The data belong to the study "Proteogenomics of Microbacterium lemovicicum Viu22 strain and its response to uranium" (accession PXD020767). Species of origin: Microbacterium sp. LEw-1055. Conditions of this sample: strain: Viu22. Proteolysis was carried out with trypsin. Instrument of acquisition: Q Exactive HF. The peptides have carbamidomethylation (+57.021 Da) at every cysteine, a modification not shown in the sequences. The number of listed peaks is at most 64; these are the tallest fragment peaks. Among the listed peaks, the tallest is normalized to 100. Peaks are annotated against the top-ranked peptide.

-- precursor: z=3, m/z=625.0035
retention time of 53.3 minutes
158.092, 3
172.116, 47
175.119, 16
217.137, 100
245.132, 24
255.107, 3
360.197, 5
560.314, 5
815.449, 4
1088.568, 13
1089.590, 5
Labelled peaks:
- y1-NH3+, 158.092
- y1+, 175.119
- a2+, 217.137
- b2+, 245.132
- y4+, 360.197
- y6+, 560.314
- y12+, 1088.568
Sequence: MIVGLDRPTSGSVTVGGAR
Posterior probability: 90%
Molecular formula: C78H137N25O26S
Monoisotopic mass: 1871.9887 Da
Mass error: -0.0 ppm
Backbone bonds with an ion: 5 of 18
Measured neutral mass: 1871.989 Da